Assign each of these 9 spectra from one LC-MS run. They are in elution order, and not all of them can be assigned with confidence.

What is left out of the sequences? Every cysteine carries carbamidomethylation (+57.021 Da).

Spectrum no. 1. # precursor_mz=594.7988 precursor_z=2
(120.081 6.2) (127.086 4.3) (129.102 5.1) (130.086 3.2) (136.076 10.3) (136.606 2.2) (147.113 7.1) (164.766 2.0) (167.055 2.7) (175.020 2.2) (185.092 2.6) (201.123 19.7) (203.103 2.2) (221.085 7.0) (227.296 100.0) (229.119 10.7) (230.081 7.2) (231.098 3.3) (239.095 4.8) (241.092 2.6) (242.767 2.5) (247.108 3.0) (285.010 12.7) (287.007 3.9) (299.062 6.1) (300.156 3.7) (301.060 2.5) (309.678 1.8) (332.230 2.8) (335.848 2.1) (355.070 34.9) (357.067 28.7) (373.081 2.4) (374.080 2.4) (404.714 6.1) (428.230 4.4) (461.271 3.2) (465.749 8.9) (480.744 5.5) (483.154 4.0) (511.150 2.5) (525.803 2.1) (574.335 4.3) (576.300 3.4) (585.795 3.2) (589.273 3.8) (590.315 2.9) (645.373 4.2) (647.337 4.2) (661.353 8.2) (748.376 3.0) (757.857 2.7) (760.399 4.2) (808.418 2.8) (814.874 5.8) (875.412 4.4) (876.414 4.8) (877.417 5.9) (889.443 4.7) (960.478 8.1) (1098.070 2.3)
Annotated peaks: a2 201.123, b2 229.119, y8 960.478, y1 147.113, y8^2 480.744, y1-H2O 129.102, y7 889.443, y4 574.335, y6 760.399, y5 645.373, b3 300.156, y1-NH3 130.086, p-H2O^2 585.795
Rank 1: DLAEDAP[+15.9949]WKK, probability 0.40 / DLAEDAPW[+15.9949]KK, probability 0.35

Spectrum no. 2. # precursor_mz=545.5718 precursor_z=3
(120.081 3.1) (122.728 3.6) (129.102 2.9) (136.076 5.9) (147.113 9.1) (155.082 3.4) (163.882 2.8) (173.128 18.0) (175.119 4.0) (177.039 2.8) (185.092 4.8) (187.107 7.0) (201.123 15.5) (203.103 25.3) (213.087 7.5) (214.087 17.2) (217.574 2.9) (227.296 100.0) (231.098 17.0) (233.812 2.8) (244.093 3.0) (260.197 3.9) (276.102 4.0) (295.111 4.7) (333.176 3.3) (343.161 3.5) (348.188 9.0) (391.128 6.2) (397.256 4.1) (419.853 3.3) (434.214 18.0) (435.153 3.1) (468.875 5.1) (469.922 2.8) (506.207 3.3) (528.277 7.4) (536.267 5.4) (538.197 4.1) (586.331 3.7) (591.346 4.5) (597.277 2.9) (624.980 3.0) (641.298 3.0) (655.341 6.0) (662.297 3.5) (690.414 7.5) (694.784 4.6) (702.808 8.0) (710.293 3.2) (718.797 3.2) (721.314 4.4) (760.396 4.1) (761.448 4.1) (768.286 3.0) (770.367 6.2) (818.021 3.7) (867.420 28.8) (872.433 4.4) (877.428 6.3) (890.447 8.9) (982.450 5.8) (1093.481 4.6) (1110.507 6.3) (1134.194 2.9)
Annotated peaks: y7 867.420, a2 203.103, y7^2 434.214, b2 231.098, y1 147.113, y11^2 702.808, b2-H2O 213.087, y9 1110.507, y6 770.367, M[+15.9949]QD internal 391.128, y5 655.341, y8 982.450, y11^3 468.875, y9-NH3 1093.481, PDEEHL internal 721.314, y3 397.256, FM[+15.9949]QD internal 538.197, y2 260.197, y10^3 419.853, immonium F 120.081, b6 768.286, y1-H2O 129.102
Rank 1: TEFM[+15.9949]QDPDEEHLK, probability 0.99
Protein match: PDZ and LIM domain protein 7 (PDLIM7, Q9NR12)

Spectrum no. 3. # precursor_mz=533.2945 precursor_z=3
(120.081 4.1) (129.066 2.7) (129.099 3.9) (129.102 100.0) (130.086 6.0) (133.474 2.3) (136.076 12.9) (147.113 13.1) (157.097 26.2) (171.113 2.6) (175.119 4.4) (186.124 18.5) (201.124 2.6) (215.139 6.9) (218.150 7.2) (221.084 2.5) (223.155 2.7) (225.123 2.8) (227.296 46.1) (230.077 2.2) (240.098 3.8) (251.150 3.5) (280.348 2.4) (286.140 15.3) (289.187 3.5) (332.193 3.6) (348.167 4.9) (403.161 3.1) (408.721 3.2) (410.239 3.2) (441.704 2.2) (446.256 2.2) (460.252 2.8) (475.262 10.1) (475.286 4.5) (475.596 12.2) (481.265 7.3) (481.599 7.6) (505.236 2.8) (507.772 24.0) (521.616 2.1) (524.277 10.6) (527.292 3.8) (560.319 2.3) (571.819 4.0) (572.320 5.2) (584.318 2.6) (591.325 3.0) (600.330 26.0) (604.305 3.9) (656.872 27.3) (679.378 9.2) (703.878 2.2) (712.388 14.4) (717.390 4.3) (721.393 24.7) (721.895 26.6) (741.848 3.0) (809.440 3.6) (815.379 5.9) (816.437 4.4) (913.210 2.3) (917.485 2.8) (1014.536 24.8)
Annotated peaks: a2 129.102, y12^2 656.872, y13^2 M+1 721.895, b2 157.097, y11^2 600.330, y9 1014.536, y13^2 721.393, y9^2 507.772, GK internal 186.124, b3 286.140, y13-H2O^2 712.388, y1 147.113, y6 679.378, y13^3 M+1 481.599, y13^3 481.265, y2 218.150, y1-NH3 130.086, y10^2 M+1 572.320, y7 816.437, immonium F 120.081, y10^2 571.819, p-H2O^3 527.292, y3 332.193, y7^2 408.721, y11-H2O^2 591.325, b9^2 460.252, y8 917.485, LG internal 171.113, y2-NH3 201.124
Rank 1: GVELGKPTHFTVNAK, probability 0.99
Protein match: Filamin-A (FLNA, P21333)

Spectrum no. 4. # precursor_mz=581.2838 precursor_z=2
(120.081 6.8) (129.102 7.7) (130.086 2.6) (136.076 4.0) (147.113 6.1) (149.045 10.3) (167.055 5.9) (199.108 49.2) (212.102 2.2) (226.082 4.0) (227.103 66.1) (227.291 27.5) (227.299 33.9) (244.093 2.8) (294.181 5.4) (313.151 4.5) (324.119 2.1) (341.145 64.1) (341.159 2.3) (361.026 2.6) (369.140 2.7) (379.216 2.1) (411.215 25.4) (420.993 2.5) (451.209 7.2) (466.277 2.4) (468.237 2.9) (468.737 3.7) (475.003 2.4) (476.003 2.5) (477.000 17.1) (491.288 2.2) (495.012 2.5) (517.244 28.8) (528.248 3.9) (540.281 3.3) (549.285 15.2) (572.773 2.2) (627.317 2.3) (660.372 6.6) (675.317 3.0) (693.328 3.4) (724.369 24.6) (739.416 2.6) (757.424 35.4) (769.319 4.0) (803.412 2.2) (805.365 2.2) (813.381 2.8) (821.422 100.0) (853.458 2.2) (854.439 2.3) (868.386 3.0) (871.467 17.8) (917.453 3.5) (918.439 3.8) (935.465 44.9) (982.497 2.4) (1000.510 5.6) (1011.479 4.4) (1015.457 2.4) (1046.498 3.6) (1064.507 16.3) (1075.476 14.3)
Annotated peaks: y7 821.422, b2 227.103, b3 341.145, a2 199.108, y8 935.465, y7-CH4SO 757.424, b5-H2O 517.244, y7^2 411.215, y6 724.369, y8-CH4SO 871.467, y9 1064.507, p-CH4SO^2 549.285, y1-H2O 129.102, immonium F 120.081, y6-CH4SO 660.372, y1 147.113, y9-CH4SO 1000.510, y2 294.181, a3 313.151, b7 769.319, EN-H2O internal 226.082, PPSM[+15.9949]V internal 528.248, y8-NH3 918.439, y9-H2O 1046.498, y8-H2O 917.453, y4 540.281, b8 868.386, PPSM[+15.9949]VF internal 675.317, y8^2 468.237, EN internal 244.093, y1-NH3 130.086, b9 1015.457, y5 627.317, y7-H2O 803.412, p-NH3^2 572.773, NP internal 212.102, b3-NH3 324.119, y7-CH4SO^2 379.216
Rank 1: PENPPSM[+15.9949]VFK, probability 0.99
Protein match: Transgelin (TAGLN, Q01995)

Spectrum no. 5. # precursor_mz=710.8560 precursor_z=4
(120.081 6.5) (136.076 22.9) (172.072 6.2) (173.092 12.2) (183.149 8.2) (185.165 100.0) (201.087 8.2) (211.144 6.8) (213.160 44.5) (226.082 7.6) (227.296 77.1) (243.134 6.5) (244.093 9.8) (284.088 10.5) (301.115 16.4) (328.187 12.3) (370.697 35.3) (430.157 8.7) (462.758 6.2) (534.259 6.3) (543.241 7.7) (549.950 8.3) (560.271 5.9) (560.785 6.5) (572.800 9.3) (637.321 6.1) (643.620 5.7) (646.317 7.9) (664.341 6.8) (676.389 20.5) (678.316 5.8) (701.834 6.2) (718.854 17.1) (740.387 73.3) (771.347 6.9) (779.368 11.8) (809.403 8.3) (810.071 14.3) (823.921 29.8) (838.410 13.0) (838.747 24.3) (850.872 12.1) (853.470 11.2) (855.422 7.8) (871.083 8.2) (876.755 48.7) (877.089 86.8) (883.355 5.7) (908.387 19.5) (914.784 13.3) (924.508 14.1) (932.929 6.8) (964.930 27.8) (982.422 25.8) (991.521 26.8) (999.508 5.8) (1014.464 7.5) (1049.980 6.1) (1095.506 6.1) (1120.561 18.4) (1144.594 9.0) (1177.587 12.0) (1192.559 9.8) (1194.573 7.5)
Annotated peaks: a2 185.165, y24^3 M+1 877.089, y6 740.387, y24^3 876.755, b2 213.160, y6^2 370.697, y14^2 823.921, y23^3 M+1 838.747, immonium Y 136.076, y6-CH4SO 676.389, y12^2 718.854, y8 924.508, y23^3 838.410, b3 328.187, y7 853.470, y10^2 572.800, y10 1144.594, y22^3 809.403, PI-CO internal 183.149, b13^2 646.317, b12 1194.573, PI internal 211.144, y8^2 462.758, y11^2 637.321, b11 1095.506, PIYEG internal 560.271
Rank 1: VLDSGDGVTHNVPIYEGYALPHAIM[+15.9949]R, probability 0.75 / VLDSGDGVTHNVPIYEGYALP[+15.9949]HAIMR, probability 0.15

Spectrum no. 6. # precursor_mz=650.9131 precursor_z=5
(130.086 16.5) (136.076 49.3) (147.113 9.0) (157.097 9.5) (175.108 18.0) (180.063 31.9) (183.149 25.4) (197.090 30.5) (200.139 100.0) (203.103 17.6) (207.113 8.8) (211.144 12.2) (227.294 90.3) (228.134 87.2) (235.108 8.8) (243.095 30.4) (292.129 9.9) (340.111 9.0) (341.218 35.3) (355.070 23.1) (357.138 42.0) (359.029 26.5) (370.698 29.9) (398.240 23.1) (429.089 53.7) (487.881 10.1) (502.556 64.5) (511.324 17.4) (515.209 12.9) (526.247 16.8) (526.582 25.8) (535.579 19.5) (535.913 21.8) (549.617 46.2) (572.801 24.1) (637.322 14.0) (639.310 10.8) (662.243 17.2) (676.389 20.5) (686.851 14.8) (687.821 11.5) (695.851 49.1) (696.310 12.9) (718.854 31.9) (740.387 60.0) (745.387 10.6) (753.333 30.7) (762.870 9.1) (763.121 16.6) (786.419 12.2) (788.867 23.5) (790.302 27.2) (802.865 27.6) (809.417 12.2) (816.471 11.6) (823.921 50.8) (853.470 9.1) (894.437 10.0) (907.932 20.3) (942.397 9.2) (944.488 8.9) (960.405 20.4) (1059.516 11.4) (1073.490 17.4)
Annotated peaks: y6 740.387, y14^2 823.921, immonium Y 136.076, y14^3 549.617, y12^2 718.854, b15^2 753.333, y6^2 370.698, b16^2 802.865, y10^2 572.801, y6-CH4SO 676.389, b18^2 907.932, a2 175.108, b2 203.103, b21-H2O^2 1073.490, y12-CH4SO^2 686.851, y11^2 637.322, b14^2 696.310, GYA internal 292.129, y7 853.470
Rank 1: TTGIVLDSGDGVTHNVPIYEGYALPHAIM[+15.9949]R plus a calcium ion in place of two protons (+37.947 Da), site not determined, probability 0.30 / TTGIVLDSGDGVTHNVPIYEGYALP[+15.9949]HAIMR plus a calcium ion in place of two protons (+37.947 Da), site not determined, probability 0.05

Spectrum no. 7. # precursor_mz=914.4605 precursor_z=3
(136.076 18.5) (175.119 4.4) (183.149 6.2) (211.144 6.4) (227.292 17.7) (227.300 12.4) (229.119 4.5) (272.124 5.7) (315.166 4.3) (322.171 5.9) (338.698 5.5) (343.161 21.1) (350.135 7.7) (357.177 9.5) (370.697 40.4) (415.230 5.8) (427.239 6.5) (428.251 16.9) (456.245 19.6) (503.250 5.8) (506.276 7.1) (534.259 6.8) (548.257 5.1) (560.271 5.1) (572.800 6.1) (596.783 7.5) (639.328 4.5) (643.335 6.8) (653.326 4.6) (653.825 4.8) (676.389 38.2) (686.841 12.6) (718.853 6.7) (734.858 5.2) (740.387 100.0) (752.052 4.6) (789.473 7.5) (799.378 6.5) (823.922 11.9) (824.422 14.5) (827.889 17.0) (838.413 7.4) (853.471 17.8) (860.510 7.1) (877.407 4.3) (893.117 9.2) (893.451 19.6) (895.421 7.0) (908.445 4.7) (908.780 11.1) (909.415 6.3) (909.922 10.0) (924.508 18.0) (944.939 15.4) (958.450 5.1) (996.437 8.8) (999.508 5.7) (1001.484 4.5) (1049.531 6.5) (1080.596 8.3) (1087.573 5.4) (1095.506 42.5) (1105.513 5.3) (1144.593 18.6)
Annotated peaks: y6 740.387, b11 1095.506, y6^2 370.697, y6-CH4SO 676.389, p-CH4SO^3 M+1 893.451, y10 1144.593, immonium Y 136.076, y8 924.508, y7 853.471, b16^2 827.889, b18^2 944.939, y14^2 M+1 824.422, y14^2 823.922, p-NH3^3 908.780, b17^2 M+1 909.922, p-CH4SO^3 893.117, b10 996.437, y10-CH4SO 1080.596, YEG internal 350.135, y7-CH4SO 789.473, b12^2 596.783, y23^3 838.413, y4 506.276, y8-CH4SO 860.510, y5 643.335, y12^2 718.853, y7^2 427.239, b15^2 799.378, y18^2 1049.531, PI internal 211.144, b17^2 909.415, PI-CO internal 183.149, y10^2 572.800, y5^2 322.171, PIYE internal 503.250, DGV internal 272.124, y6-CH4SO^2 338.698, y9 1087.573, b14^2 734.858, b11^2 548.257, PIYEG internal 560.271, b13^2 M+1 653.825, p-H2O^3 908.445, b13^2 653.326, b19^2 1001.484, b2 229.119, y1 175.119
Rank 1: LDSGDGVTHNVPIYEGYALPHAIM[+15.9949]R, probability 0.90

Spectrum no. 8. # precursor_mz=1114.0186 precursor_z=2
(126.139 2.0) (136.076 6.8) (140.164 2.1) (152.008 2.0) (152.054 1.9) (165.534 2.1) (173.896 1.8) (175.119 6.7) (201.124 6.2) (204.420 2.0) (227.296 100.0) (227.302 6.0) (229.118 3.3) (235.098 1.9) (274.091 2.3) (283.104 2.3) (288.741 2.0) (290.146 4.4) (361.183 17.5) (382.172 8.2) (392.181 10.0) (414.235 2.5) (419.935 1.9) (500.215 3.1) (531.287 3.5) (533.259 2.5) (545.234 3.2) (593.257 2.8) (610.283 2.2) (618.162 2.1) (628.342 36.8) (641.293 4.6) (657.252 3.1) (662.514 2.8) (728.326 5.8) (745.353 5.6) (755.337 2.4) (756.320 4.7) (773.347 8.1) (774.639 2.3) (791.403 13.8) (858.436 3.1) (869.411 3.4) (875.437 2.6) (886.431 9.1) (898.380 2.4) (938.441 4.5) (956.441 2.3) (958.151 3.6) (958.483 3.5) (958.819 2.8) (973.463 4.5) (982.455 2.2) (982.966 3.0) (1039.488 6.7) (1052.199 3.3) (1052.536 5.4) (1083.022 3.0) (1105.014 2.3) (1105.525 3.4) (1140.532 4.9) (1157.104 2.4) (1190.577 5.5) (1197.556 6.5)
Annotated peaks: y6 628.342, y3 361.183, y7 791.403, b3 392.181, b8 886.431, AN[-17.0265]NV internal 382.172, b7 773.347, immonium Y 136.076, y1 175.119, y9 1039.488, y11 1197.556, a2 201.124, a7 745.353, y12-CH4SO 1190.577, y10 1140.532, b7-NH3 756.320, y8 938.441, b9 973.463, y2 290.146, y5 531.287, p-H2O^2 M+1 1105.525, b8-NH3 869.411, b2 229.118, a8 858.436, b6-NH3 657.252, NVLS internal 414.235, b7-H2O 755.337, b9-NH3 956.441, AN[-17.0265]N internal 283.104, p-H2O^2 1105.014
Rank 1: DLYAN[-17.0265]NVLSGGTTM[+15.9949]YPGIADR, probability 0.35 / DLYANN[-17.0265]VLSGGTTM[+15.9949]YPGIADR, probability 0.35

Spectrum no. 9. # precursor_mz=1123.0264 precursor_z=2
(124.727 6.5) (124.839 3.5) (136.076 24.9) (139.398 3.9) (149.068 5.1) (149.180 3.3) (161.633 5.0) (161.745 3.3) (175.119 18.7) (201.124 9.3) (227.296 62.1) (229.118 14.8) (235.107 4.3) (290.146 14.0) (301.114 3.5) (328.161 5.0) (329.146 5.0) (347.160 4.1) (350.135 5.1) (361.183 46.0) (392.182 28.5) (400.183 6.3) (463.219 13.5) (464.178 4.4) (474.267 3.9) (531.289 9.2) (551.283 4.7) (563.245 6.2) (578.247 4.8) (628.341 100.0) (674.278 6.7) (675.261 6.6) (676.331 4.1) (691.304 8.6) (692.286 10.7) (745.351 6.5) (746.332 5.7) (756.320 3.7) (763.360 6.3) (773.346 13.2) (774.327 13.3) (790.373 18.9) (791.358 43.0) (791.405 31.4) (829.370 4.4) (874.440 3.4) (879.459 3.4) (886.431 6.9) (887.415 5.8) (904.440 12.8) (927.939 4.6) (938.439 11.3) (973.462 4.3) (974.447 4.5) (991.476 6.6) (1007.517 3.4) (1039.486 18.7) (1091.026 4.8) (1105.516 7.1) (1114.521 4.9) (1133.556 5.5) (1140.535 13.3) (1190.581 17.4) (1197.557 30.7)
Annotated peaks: y6 628.341, y3 361.183, b7 791.358, y7 791.405, y11 1197.557, b3 392.182, immonium Y 136.076, y9 1039.486, y1 175.119, y12-CH4SO 1190.581, b2 229.118, y2 290.146, b4 463.219, b7-NH3 774.327, y10 1140.535, b7-H2O 773.346, b8 904.440, y8 938.439, b6 692.286, a2 201.124, y5 531.289, b11 1105.516, b8-H2O 886.431, b6-H2O 674.278, b9 991.476, b6-NH3 675.261, a7 763.360, AN[+0.9840]NV internal 400.183, b8-NH3 887.415, y11-CH4SO 1133.556, YAN[+0.9840] internal 350.135, N[+0.9840]NV internal 329.146, p-NH3^2 1114.521, p-CH4SO^2 1091.026, b5 578.247, b9-NH3 974.447, YAN[+0.9840]N internal 464.178, b9-H2O 973.462, YA internal 235.107, y4 474.267, AN[+0.9840]N internal 301.114, y8-CH4SO 874.440
Rank 1: DLYAN[+0.9840]NVLSGGTTM[+15.9949]YPGIADR, probability 0.95

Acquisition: In terms of species, the sample is from Homo sapiens. The digesting enzyme was trypsin. Tandem mass spectra were obtained on Orbitrap Exploris 480 by means of HCD fragmentation.